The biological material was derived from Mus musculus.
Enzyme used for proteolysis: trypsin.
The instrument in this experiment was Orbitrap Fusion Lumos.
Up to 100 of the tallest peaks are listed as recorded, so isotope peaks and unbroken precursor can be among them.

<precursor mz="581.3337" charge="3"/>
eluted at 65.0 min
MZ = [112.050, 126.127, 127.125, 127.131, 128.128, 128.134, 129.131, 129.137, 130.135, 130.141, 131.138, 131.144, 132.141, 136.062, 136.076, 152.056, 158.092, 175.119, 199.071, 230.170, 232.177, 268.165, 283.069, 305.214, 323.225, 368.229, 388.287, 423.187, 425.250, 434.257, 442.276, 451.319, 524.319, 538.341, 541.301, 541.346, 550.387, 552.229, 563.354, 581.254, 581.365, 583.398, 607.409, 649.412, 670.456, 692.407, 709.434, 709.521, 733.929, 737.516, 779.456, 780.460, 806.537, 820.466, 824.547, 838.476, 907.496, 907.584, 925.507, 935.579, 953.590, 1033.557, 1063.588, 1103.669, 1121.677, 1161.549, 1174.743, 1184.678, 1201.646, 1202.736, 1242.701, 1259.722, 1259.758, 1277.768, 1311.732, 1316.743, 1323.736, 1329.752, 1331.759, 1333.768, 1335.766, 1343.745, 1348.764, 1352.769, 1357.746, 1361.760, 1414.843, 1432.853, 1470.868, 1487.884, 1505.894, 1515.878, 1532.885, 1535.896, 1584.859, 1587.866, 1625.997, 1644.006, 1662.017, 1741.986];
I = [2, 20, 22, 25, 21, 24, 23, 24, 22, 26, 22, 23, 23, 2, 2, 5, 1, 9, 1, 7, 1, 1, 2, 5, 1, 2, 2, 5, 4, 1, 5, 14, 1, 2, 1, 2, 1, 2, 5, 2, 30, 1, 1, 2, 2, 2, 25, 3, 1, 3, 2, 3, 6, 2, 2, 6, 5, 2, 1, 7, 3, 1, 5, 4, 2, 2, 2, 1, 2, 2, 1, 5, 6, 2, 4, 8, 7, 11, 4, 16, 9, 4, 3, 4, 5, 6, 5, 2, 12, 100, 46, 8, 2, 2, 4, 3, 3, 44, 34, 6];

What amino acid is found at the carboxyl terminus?
That is arginine (R).

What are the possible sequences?
[TMTpro]-K[TMTpro]S[Phospho]EPAVGPLR 0.99

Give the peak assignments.
130.141: reporter ion
127.131: reporter ion
709.434: y7
129.137: reporter ion
128.134: reporter ion
132.141: reporter ion
129.131: reporter ion
131.144: reporter ion
130.135: reporter ion
127.125: reporter ion
131.138: reporter ion
128.128: reporter ion
126.127: reporter ion
175.119: y1
935.579: b3-H3PO4
1741.986: precursor
838.476: y8
806.537: b2-H3PO4
1259.758: b7-H3PO4
305.214: tag ion
907.496: y9-H3PO4
442.276: y4
1357.746: b7
425.250: y4-NH3
1103.669: b5-H3PO4
737.516: b1
709.521: a1
1202.736: b6-H3PO4
368.229: y3-NH3
1201.646: b5
541.346: y5
820.466: y8-H2O
692.407: y7-NH3
1033.557: b3
524.319: y5-NH3
158.092: y1-NH3

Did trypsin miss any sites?
Count: 1. Location: after K1.

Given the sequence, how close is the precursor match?
Error +0.5 ppm vs. calculated m/z 581.3334.